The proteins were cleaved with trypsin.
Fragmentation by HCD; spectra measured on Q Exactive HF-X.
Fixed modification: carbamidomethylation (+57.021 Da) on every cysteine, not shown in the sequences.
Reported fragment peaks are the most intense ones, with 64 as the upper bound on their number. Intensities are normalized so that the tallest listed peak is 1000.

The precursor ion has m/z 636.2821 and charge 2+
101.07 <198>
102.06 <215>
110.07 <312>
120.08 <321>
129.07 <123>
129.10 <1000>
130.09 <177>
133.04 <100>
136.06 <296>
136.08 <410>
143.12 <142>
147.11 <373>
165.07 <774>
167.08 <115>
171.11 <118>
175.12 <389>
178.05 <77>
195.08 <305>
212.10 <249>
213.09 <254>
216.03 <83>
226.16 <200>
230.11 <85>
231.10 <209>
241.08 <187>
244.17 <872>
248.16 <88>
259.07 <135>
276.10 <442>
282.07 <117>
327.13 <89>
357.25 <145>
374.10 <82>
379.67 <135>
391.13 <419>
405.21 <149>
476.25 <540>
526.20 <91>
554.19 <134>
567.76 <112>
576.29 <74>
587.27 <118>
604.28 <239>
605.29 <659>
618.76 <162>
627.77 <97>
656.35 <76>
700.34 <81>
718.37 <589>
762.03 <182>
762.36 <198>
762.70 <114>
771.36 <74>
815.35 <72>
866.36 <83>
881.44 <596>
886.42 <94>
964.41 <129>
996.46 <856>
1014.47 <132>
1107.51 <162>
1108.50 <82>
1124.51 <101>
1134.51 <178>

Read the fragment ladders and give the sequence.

The precursor, m/z 636.2821 with charge state 2+, has neutral mass 1270.550 Da.

Start at 19.018 (water plus a proton) and follow the y series from the C-terminus:
y1 175.12: +156.10 = R
y3 405.21: +230.09 = a gap, perhaps E + T, or M + V
y4 476.25: +71.04 = A
y5 605.29: +129.04 = E
y6 718.37: +113.08 = L/I
y7 881.44: +163.07 = Y
y8 996.46: +115.02 = D
From the last y ion up to MH+: 275.10 = a gap, perhaps M(+15.99) + Q

Start at 1.007 (a proton) and follow the b series from the N-terminus:
b2 276.10: +275.09 = a gap, perhaps M(+15.99) + Q
b3 391.13: +115.03 = D
b4 554.19: +163.06 = Y

These steps get as far as [275.09]DYLEA[230.09]R, leaving the gaps open. Leu and Ile weigh the same, so both are written L.

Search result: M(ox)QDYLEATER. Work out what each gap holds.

275.09 = M(ox)Q (calculated 275.094)
230.09 = TE (calculated 230.090)
The whole peptide comes to 1270.550 Da, against 1270.550 measured.

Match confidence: near certain
Annotation: {"y8+": 996.46, "y5+": 605.29, "y7+": 881.44, "y6+": 718.37, "y4+": 476.25, "b2+": 276.10, "b3+": 391.13, "imm. Y": 136.08, "y1+": 175.12, "b2-CH4SO+": 212.10, "parent-CH4SO++": 604.28, "imm. E": 102.06, "imm. Q": 101.07, "y3+": 405.21, "b4+": 554.19, "parent-NH3++": 627.77, "a4+": 526.20, "b3-CH4SO+": 327.13, "b3-NH3+": 374.10}